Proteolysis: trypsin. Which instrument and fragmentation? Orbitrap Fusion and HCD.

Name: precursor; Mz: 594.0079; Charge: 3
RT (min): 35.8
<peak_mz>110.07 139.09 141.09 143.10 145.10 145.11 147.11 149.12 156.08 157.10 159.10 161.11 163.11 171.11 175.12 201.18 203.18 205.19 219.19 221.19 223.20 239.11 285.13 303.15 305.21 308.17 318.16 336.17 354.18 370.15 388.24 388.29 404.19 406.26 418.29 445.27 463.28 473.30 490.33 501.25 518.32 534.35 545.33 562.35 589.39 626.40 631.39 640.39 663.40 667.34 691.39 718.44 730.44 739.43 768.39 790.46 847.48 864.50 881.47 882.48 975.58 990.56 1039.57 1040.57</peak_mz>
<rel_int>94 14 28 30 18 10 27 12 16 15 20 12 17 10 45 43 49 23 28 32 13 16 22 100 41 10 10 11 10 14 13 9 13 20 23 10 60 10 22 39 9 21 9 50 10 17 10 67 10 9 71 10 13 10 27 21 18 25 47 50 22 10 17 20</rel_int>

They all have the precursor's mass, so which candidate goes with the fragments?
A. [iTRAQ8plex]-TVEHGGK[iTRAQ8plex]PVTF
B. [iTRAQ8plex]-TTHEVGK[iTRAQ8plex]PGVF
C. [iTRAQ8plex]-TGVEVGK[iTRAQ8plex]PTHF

Choice C, [iTRAQ8plex]-TGVEVGK[iTRAQ8plex]PTHF.

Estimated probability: 99%
Peak annotations:
  303.15 y2
  404.19 y3
  501.25 y4
  990.56 y6
  545.33 y7 2+
  406.26 b1
  463.28 b2
  562.35 b3
  691.39 b4
  790.46 b5
  847.48 b6
  640.39 b7 2+
  739.43 b9 2+
  285.13 y2-H2O
  445.27 b2-H2O
  631.39 b7-H2O 2+
  730.44 b9-H2O 2+
  534.35 a3
  663.40 a4
  318.16 int PTH-H2O
  336.17 int PTH
  589.39 int VGK[iTRAQ8plex]
  718.44 int EVGK[iTRAQ8plex]
  110.07 imm. H